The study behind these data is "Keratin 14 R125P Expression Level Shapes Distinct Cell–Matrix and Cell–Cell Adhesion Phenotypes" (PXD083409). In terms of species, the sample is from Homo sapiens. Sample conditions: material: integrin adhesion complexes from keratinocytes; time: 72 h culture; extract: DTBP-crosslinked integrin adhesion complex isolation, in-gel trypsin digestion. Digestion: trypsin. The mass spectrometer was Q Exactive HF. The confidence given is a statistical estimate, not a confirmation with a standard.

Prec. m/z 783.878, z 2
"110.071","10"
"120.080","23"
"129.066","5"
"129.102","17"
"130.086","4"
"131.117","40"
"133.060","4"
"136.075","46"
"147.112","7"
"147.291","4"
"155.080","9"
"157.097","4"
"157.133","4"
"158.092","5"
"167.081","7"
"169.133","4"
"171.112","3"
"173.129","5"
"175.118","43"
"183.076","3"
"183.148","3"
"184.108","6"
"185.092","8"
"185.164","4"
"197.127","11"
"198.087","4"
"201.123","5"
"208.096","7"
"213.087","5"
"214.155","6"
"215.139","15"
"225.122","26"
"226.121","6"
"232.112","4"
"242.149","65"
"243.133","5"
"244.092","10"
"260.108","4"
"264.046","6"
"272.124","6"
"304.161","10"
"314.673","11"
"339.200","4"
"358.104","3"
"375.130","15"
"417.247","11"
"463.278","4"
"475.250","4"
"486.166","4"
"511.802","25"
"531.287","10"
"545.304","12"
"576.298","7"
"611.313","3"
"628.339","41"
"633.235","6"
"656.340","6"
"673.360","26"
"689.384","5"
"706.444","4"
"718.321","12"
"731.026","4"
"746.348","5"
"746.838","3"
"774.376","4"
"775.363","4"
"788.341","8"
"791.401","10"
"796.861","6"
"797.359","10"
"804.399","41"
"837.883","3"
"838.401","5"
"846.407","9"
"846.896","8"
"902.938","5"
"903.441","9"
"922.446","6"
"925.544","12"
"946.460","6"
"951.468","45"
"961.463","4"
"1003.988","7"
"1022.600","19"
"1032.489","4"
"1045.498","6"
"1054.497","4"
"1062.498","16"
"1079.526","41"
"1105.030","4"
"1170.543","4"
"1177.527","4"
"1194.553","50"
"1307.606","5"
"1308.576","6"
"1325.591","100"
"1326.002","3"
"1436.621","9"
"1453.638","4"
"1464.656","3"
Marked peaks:
y1+	175.12
y2+	304.16
y3+	417.25
y4+	545.30
y5+	673.36
y6+	804.40
y7+	951.47
y8+	1079.53
y9+	1194.55
y10+	1325.59
y11+	1453.64
b2+	242.15
y1-NH3+	158.09
y5-NH3+	656.34
y8-NH3+	1062.50
y9-NH3+	1177.53
y10-NH3+	1308.58
y11-NH3+	1436.62
y11-H2O++	718.32
b2-NH3+	225.12
a2+	214.16
precursor-NH3++	775.36
int(LQ(deam)-CO)	215.14
int(QM-CO)	232.11
int(LQ(deam))	243.13
int(DQ)	244.09
int(QM)	260.11
int(QMD)	375.13
immonium F	120.08
Assignment: IQMDQFMQQLQ(deam)R
How sure: 99%
Modified residues: deamidation on Q11
Formula: C66H107N19O21S2
Intensity explained: 53%
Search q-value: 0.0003
Source protein: Laminin subunit gamma-2 (LAMC2, Q13753)
Residues: 618-629
Order taken from the database: none